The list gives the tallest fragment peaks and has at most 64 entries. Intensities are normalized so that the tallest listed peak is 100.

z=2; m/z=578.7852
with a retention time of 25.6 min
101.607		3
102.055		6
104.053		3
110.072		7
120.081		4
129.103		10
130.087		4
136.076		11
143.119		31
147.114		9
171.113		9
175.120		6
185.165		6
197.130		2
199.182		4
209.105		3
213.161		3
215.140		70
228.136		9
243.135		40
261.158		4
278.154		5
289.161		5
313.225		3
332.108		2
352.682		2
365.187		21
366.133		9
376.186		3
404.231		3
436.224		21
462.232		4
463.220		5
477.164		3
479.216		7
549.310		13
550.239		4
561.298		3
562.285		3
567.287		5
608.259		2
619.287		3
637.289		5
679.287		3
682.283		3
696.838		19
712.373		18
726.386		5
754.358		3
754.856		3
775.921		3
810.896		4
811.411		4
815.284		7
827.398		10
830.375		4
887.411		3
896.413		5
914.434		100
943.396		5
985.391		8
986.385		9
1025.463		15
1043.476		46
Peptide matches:
* IESDYLASMK, probability 0.99
PTMs: none
Molecular formula: C50H81N11O18S
Calculated mass: 1155.5482 Da
Mass error: +6.6 ppm
Bonds covered: 9 of 9
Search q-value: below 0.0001
From protein: Glutamyl-tRNA amidotransferase (C3Y92_09885, A0A4P6HLE9)
Location: 7-16
Precursor neutral mass: 1155.556 Da
Ion assignments: y1+ 147.114; y2+ 278.154; y3+ 365.187; y4+ 436.224; y5+ 549.310; y6+ 712.373; y7+ 827.398; y8+ 914.434; y9+ 1043.476; b2+ 243.135; b5+ 608.259; y1-H2O+ 129.103; y1-NH3+ 130.087; y9-H2O+ 1025.463; a2+ 215.140; internal-ESD 332.108; internal-SDY 366.133; internal-DYLA 463.220; internal-SDYL 479.216; imm. E 102.055; imm. M 104.053; imm. Y 136.076

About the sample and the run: Sample details: material: cells; genotype: wild type; treatment: electron donor: methanol; dose: 20 mM; medium: sulfate basal medium with cobalt and vitamin B12; time: mid-exponential phase. Protease used: trypsin. The fragmentation method was HCD, and the measurements were made on Orbitrap Exploris 480.